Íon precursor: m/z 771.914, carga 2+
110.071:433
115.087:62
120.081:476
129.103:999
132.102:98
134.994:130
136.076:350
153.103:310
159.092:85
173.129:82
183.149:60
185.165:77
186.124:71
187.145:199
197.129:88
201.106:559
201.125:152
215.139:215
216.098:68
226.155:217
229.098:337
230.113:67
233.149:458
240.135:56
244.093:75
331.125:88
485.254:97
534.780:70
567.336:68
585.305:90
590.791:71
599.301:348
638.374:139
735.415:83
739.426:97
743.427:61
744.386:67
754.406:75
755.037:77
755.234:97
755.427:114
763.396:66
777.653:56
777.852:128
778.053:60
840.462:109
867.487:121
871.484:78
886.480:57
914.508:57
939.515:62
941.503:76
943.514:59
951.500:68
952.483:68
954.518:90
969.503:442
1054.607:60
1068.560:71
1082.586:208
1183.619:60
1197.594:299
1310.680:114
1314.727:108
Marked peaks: 132.102 (y1+); 201.106 (a2+); 215.139 (y2-H2O+); 229.098 (b2+); 233.149 (y2+); 331.125 (internal-SNE); 534.780 (b10++); 567.336 (b5+); 590.791 (b11-NH3++); 599.301 (b11++); 638.374 (b6+); 739.426 (b7+); 763.396 (precursor-NH3++); 867.487 (b8+); 954.518 (b9+); 1068.560 (b10+); 1197.594 (b11+); 1310.680 (b12+); 1314.727 (y12+)
Hits: {"PMPKLATQSNEITI": "high"}
Mods: none; Protein: Heat shock protein beta-1 (HSPB1, P04792); Taxon: Homo sapiens

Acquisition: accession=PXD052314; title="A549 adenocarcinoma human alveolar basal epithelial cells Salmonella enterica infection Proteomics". The study covers Escherichia coli and Homo sapiens. A549 cells infected with Salmonella enterica; MAPP proteasome-peptide isolation, proteasome pull-down and whole-cell extract; trypsin digestion for shotgun; label-free LC-MS/MS on Orbitrap Exploris 480. Recorded for this sample: strain: A549; material: cells. No enzymatic digestion preceded the measurement of these peptides. Acquisition: HCD on Orbitrap Exploris 480.